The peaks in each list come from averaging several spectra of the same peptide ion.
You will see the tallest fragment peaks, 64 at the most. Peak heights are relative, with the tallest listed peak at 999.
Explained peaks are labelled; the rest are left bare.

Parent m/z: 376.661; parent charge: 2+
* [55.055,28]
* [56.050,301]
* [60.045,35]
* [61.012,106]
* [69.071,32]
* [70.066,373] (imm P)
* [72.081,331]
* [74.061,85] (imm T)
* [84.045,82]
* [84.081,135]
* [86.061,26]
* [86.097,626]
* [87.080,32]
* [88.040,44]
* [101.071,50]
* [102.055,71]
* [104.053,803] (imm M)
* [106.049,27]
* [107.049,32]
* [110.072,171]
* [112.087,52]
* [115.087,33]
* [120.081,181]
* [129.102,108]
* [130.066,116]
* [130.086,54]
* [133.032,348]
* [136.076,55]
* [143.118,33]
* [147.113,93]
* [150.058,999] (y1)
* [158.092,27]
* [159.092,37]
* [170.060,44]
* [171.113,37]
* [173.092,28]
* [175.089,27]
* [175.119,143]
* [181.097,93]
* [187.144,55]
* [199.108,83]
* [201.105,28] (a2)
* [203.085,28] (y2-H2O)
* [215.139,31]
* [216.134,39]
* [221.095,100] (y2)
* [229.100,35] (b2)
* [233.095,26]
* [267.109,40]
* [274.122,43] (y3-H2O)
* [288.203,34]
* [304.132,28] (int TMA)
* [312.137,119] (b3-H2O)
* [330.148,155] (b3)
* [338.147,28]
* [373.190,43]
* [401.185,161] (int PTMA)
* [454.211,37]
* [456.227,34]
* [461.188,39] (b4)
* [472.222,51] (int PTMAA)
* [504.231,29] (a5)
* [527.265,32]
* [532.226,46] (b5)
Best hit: MPTMAAM
Match confidence: 0.99
Elemental formula: C30H53N7O9S3; Theoretical neutral mass: 751.3067 Da; Share of listed intensity explained: 43%; Cleavages seen: 5 of 6; Order not fixed by the main ion series: M1-P2

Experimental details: Taxon: Escherichia coli. The spectra were recorded with HCD fragmentation.